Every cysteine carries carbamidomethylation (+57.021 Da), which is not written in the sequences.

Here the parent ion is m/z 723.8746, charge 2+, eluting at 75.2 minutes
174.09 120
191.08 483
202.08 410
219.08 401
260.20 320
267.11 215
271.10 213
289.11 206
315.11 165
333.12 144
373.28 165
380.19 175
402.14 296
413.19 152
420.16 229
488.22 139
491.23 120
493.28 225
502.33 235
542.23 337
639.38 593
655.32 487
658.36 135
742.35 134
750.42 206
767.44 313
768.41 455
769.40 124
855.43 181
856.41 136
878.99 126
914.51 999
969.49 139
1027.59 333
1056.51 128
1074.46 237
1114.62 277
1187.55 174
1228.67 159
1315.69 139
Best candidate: MSNSLFQHELIK
Posterior probability: 99%
Mods: none
Error: +0.7 ppm
Intensity explained: 79%
Bonds covered: 10 of 11
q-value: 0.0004
Protein: Large ribosomal subunit protein bL17 (rplQ, Q1LI64)
Residues: 24-35
Organism: Cupriavidus metallidurans
Specificity: one end was not made by the enzyme
Stretches of unproven order: I11-K12
Assignments: int SN-CO (174.09), a2 (191.08), int SN (202.08), b2 (219.08), y2 (260.20), int HE (267.11), int SNS-H2O (271.10), int SNS (289.11), b3-H2O (315.11), b3 (333.12), y3 (373.28), int HEL (380.19), b4-H2O (402.14), int FQH (413.19), b4 (420.16), int HELI (493.28), y4 (502.33), int FQHE (542.23), y5 (639.38), y11 2+ (658.36), y6-NH3 (750.42), y6 (767.44), y7 (914.51), y8 (1027.59), b9 (1074.46), y9 (1114.62), b10 (1187.55), y10 (1228.67), y11 (1315.69)

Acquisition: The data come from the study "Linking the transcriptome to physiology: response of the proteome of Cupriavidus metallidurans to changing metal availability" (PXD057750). Source organism: Cupriavidus metallidurans CH34. Conditions of this sample: medium: Tris-buffered mineral salt medium with sodium gluconate. The digest was prepared with trypsin. Tandem mass spectra were obtained on Orbitrap Exploris 480 by means of HCD fragmentation.